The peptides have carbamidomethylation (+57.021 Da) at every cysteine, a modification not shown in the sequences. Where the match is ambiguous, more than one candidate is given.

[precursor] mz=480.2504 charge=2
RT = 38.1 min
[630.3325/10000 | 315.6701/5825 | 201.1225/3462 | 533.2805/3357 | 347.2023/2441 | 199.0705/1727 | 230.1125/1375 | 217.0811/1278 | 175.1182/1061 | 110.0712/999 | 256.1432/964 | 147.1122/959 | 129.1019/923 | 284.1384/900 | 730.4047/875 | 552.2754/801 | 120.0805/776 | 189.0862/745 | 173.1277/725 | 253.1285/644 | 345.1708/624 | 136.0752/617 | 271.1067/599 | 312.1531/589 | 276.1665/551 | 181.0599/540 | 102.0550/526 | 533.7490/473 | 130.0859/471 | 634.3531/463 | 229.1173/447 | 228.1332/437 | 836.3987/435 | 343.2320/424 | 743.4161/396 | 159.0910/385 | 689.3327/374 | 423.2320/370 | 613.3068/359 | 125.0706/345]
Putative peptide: ESLPWATR
ID confidence: 0.99
Elemental formula: C43H66N12O13
Calculated monoisotopic mass: 958.4872 Da
Matched intensity: 71%
Neutral mass: 958.486 Da
Residues whose order the peaks leave open: E1-S2
Fragment ions:
[630.3325/10000 = y5 | 315.6701/5825 = y5(2+) | 201.1225/3462 = int(SL) | 533.2805/3357 = y4 | 347.2023/2441 = y3 | 199.0705/1727 = b2-H2O | 230.1125/1375 = unknown | 217.0811/1278 = b2 | 175.1182/1061 = y1 | 110.0712/999 = unknown | 256.1432/964 = int(PW-CO) | 147.1122/959 = unknown | 129.1019/923 = unknown | 284.1384/900 = int(PW) | 730.4047/875 = unknown | 552.2754/801 = unknown | 120.0805/776 = unknown | 189.0862/745 = a2 | 173.1277/725 = int(SL-CO) | 253.1285/644 = unknown | 345.1708/624 = unknown | 136.0752/617 = unknown | 271.1067/599 = unknown | 312.1531/589 = b3-H2O | 276.1665/551 = y2 | 181.0599/540 = unknown | 102.0550/526 = a1 | 533.7490/473 = unknown | 130.0859/471 = unknown | 634.3531/463 = unknown | 229.1173/447 = unknown | 228.1332/437 = unknown | 836.3987/435 = unknown | 343.2320/424 = unknown | 743.4161/396 = y6 | 159.0910/385 = W immonium | 689.3327/374 = unknown | 423.2320/370 = unknown | 613.3068/359 = unknown | 125.0706/345 = unknown]

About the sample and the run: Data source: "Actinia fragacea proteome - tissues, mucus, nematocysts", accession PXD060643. Sampled organism(s): Actinia fragacea. Experimental condition: extract: SDT buffer protein extract, trypsin digest. Protease used: trypsin. MS/MS on Q Exactive HF, fragmentation by HCD.